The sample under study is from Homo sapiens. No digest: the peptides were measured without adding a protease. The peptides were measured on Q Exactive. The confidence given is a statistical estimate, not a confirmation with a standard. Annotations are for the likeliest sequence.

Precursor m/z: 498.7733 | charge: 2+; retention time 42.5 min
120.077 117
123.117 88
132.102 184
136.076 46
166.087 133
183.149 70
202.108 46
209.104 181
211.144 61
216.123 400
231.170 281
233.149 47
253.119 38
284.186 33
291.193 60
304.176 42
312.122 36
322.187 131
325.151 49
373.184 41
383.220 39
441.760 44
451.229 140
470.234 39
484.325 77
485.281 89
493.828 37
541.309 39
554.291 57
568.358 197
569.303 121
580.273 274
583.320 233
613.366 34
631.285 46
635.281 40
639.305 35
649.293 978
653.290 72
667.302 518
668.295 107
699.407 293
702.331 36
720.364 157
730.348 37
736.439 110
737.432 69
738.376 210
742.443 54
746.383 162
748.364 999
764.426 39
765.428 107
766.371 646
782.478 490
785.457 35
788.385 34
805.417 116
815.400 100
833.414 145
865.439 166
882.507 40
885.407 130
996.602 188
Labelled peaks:
* 132.10 = y1
* 231.17 = y2
* 209.10 = b2
* 322.19 = b3
* 451.23 = b4
* 580.27 = b5
* 667.30 = b6
* 766.37 = b7
* 865.44 = b8
* 304.18 = b3-H2O
* 649.29 = b6-H2O
* 325.15 = b6-H2O 2+
* 748.36 = b7-H2O
* 639.31 = a6
* 738.38 = a7
Suggested sequence: HAIEESVVL
Match probability: 0.99
Other possibilities: -
Modified residues: none
Bond coverage: 7 of 8
Observed mass: 995.532 Da
Probably mixed in: LPRTDYSF, 2+, precursor 499.75. Ions: y1 166.09, b2 211.14, y2 253.12, b5 583.32, b6 746.38, b7 833.41, y7 885.41